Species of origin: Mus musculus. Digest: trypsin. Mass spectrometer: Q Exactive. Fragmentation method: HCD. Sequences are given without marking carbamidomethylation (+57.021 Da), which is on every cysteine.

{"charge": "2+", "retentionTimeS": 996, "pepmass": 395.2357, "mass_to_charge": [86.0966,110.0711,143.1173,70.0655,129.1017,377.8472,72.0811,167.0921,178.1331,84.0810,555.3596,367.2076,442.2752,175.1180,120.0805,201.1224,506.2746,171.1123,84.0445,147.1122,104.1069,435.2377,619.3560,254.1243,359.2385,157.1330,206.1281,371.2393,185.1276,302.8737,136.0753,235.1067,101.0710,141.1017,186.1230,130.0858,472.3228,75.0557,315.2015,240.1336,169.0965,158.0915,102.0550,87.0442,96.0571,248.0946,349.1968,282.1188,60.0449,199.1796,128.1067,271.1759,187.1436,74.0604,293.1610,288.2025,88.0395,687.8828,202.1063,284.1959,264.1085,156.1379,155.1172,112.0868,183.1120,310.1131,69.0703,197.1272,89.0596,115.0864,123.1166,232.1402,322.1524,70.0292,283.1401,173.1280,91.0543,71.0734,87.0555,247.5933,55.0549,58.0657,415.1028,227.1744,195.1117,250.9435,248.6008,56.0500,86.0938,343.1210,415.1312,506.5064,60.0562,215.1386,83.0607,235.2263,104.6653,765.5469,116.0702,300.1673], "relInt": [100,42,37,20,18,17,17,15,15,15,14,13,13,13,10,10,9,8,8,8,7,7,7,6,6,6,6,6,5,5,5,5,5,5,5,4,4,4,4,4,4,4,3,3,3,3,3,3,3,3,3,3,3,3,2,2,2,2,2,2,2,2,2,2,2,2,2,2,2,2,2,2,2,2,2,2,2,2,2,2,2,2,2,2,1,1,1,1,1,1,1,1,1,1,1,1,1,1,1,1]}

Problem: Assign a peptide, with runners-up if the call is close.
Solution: GILAIM(+15.99)R
Confidence: high, 99%

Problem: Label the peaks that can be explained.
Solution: y1 (175.1180), y2 (322.1524), y3 (435.2377), y4 (506.2746), y5 (619.3560), b2 (171.1123), b3 (284.1959), y1-17 (158.0915), y3-64 (371.2393), y4-64 (442.2752), y5-64 (555.3596), a2 (143.1173), imm. L/I (86.0966), imm. R-17 (112.0868)

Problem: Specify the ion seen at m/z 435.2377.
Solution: Peak at m/z 435.2377, assigned y3: the last 3 residues (IMR), charge 1+.

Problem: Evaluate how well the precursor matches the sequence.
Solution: The error is -1.3 ppm, given a calculated m/z of 395.2362.